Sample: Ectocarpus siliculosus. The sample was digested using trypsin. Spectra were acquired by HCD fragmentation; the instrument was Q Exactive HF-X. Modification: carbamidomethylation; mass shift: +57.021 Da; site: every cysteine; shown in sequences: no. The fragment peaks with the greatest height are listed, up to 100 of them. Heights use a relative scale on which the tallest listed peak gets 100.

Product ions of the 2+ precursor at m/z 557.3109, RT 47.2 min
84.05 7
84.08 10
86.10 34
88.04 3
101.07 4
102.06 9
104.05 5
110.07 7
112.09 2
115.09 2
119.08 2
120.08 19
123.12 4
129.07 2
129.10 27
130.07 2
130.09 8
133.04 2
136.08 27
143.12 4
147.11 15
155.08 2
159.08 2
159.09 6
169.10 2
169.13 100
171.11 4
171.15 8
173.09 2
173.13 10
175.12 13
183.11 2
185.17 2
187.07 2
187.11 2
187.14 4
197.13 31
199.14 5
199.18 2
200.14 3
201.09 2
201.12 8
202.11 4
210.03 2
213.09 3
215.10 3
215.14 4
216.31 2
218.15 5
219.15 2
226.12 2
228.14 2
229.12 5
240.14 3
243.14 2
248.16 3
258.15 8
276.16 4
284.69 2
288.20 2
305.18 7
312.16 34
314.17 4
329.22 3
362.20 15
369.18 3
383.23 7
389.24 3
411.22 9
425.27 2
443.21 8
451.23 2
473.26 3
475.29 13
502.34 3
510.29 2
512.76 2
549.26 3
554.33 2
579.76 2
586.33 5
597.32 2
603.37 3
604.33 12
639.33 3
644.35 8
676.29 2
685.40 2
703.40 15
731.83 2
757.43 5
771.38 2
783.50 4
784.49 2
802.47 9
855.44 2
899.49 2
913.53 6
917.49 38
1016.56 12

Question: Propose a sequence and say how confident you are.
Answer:
#1 PVDVVEIGSAK | 0.99

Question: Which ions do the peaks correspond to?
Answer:
- imm(E-H2O), 84.05
- imm(K-NH3), 84.08
- imm(L/I), 86.10
- imm(D), 88.04
- imm(E), 102.06
- y1-H2O, 129.10
- y1-NH3, 130.09
- internal IG-CO, 143.12
- y1, 147.11
- internal SA, 159.08
- a2, 169.13
- internal IG, 171.11
- internal VV-CO, 171.15
- internal VD-CO, 187.11
- b2, 197.13
- internal VV, 199.14
- y2-H2O, 200.14
- y2-NH3, 201.12
- internal VD, 215.10
- internal EI-CO, 215.14
- y2, 218.15
- internal VE, 229.12
- internal IGS-H2O, 240.14
- internal EI, 243.14
- internal IGS, 258.15
- y3, 305.18
- b3, 312.16
- internal VDV, 314.17
- y4, 362.20
- a4, 383.23
- b4, 411.22
- internal DVVE, 443.21
- y5, 475.29
- b5, 510.29
- y6-H2O, 586.33
- y6, 604.33
- b6, 639.33
- y7, 703.40
- y8, 802.47
- y9-H2O, 899.49
- y9, 917.49
- y10, 1016.56